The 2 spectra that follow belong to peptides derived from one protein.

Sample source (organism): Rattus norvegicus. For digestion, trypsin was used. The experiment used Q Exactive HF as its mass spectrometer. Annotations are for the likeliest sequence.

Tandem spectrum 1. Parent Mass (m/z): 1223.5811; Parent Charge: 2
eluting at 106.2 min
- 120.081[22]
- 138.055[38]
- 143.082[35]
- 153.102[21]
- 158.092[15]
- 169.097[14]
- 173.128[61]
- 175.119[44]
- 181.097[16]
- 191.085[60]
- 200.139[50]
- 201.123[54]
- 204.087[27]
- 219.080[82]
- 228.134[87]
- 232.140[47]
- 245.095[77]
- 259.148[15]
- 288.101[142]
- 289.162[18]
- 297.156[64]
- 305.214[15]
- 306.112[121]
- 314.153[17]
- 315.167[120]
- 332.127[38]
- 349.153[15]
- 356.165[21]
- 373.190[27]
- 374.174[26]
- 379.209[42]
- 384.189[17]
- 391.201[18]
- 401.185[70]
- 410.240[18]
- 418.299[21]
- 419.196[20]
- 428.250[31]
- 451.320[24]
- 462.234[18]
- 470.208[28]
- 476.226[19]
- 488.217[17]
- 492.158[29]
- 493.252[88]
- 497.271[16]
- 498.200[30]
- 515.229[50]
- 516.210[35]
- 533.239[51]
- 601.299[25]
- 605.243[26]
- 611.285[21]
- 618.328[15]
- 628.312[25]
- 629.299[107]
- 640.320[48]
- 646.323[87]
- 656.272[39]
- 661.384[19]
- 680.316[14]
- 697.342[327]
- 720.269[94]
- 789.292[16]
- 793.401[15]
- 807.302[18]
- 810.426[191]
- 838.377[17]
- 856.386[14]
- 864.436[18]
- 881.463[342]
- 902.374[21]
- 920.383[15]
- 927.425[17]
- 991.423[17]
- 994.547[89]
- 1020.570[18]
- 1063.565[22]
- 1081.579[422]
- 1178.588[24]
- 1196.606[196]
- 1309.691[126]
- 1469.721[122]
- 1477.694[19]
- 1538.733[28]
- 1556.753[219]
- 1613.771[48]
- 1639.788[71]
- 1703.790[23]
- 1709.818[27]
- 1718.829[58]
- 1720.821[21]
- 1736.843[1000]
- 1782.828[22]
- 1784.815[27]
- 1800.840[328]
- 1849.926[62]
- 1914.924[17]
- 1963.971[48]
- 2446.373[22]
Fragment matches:
| m/z | ion |
|---|---|
| 175.119 | y1 |
| 232.140 | y2 |
| 379.209 | y3 |
| 493.252 | y4 |
| 640.320 | y5 |
| 697.342 | y6 |
| 810.426 | y7 |
| 881.463 | y8 |
| 994.547 | y9 |
| 1081.579 | y10 |
| 1196.606 | y11 |
| 1309.691 | y12 |
| 1469.721 | y13 |
| 1556.753 | y14 |
| 1703.790 | y15 |
| 1800.840 | y16 |
| 219.080 | b2 |
| 306.112 | b3 |
| 419.196 | b4 |
| 533.239 | b5 |
| 646.323 | b6 |
| 158.092 | y1-NH3 |
| 476.226 | y4-NH3 |
| 680.316 | y6-NH3 |
| 793.401 | y7-NH3 |
| 864.436 | y8-NH3 |
| 1063.565 | y10-H2O |
| 1178.588 | y11-H2O |
| 1538.733 | y14-H2O |
| 1639.788 | y15-CH4SO |
| 1736.843 | y16-CH4SO |
| 1782.828 | y16-H2O |
| 1849.926 | y17-CH4SO |
| 1963.971 | y18-CH4SO |
| 288.101 | b3-H2O |
| 401.185 | b4-H2O |
| 515.229 | b5-H2O |
| 516.210 | b5-NH3 |
| 628.312 | b6-H2O |
| 629.299 | b6-NH3 |
| 191.085 | a2 |
| 391.201 | a4 |
| 618.328 | a6 |
| 173.128 | internal SI-CO |
| 200.139 | internal IN-CO |
| 201.123 | internal SI |
| 228.134 | internal IN |
| 245.095 | internal PM(ox) |
| 297.156 | internal SIN-H2O |
| 315.167 | internal SIN |
| 332.127 | internal PM(ox)S |
| 428.250 | internal SINL |
| 492.158 | internal PM(ox)SC(cam) |
| 605.243 | internal PM(ox)SC(cam)L |
| 720.269 | internal PM(ox)SC(cam)LD |
| 120.081 | immonium F |
Leading candidate: SMSINLPM(ox)SC(cam)LDSIALGFNFGR
Match confidence: very high, 98%

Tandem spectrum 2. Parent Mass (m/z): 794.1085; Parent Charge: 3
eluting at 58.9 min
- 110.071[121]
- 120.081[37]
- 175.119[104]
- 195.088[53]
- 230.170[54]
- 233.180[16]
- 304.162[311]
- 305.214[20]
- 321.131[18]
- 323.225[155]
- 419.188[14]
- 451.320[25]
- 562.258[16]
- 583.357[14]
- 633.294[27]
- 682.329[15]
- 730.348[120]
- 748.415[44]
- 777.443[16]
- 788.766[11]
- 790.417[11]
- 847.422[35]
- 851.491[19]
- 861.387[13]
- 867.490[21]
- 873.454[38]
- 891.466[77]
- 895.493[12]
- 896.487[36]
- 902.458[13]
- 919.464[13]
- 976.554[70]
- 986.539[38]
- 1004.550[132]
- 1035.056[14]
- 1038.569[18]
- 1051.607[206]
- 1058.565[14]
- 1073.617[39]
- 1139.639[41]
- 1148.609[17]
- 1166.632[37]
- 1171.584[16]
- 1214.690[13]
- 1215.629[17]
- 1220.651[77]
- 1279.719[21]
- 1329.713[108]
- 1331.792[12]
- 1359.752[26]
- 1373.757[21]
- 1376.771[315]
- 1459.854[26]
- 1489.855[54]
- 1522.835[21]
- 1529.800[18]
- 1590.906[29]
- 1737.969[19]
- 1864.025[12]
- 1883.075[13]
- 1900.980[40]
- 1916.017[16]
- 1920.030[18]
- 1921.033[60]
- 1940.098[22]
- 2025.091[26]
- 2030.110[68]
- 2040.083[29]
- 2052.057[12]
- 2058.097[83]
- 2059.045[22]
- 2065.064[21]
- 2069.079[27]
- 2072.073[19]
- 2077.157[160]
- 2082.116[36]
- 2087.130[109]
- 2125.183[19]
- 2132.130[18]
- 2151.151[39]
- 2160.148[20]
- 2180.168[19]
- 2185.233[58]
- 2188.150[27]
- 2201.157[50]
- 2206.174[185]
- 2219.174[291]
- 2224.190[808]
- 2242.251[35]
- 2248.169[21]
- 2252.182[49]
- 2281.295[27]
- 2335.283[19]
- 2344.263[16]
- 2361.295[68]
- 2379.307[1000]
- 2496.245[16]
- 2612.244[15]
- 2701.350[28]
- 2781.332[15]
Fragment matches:
| m/z | ion |
|---|---|
| 175.119 | y1 |
| 304.162 | y2 |
| 419.188 | y3 |
| 851.491 | y4 |
| 1051.607 | y6 |
| 1166.632 | y7 |
| 1279.719 | y8 |
| 1376.771 | y9 |
| 1489.855 | y10 |
| 1590.906 | y11 |
| 1737.969 | y12 |
| 790.417 | b5 |
| 891.466 | b6 |
| 1004.550 | b7 |
| 1214.690 | b9 |
| 1329.713 | b10 |
| 2077.157 | b14 |
| 1359.752 | y9-NH3 |
| 1864.025 | y14-H2O |
| 1921.033 | y15-H2O |
| 873.454 | b6-H2O |
| 986.539 | b7-H2O |
| 976.554 | a7 |
| 110.071 | immonium H |
| 120.081 | immonium F |
| 305.214 | whole tag |
Leading candidate: (tmtpro)-HGGSFTLPLDTVK(tmtpro)DER
Match confidence: very high, 99%

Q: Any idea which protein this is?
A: Microtubule-associated protein 2 (Map2, P15146).